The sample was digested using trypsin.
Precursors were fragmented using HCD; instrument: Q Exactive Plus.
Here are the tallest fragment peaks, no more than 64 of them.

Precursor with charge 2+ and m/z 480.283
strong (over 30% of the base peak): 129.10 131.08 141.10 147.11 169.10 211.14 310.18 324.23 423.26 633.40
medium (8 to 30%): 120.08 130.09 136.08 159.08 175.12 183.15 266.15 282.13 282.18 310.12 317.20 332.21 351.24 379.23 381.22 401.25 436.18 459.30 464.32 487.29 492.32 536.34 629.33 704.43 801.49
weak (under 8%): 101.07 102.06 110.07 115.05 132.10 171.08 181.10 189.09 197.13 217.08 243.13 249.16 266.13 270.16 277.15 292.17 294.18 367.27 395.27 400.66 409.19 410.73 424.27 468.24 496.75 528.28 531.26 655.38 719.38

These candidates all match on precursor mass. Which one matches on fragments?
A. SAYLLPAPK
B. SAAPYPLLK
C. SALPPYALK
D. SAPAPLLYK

D
b and y ion matches: 4 for A, 6 for B, 5 for C and 10 for D.

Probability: 0.99
Identified fragments: {"147.11": "y(1)", "310.18": "y(2)", "423.26": "y(3)", "536.34": "y(4)", "633.40": "y(5)", "317.20": "y(5)^2+", "704.43": "y(6)", "801.49": "y(7)", "401.25": "y(7)^2+", "159.08": "b(2)", "129.10": "y(1)-H2O", "130.09": "y(1)-NH3", "292.17": "y(2)-H2O", "131.08": "a(2)", "266.15": "internal PAP", "282.18": "internal APL", "324.23": "internal PLL", "379.23": "internal PAPL", "395.27": "internal APLL", "487.29": "internal PLLY", "492.32": "internal PAPLL", "655.38": "internal PAPLLY", "136.08": "immonium Y"}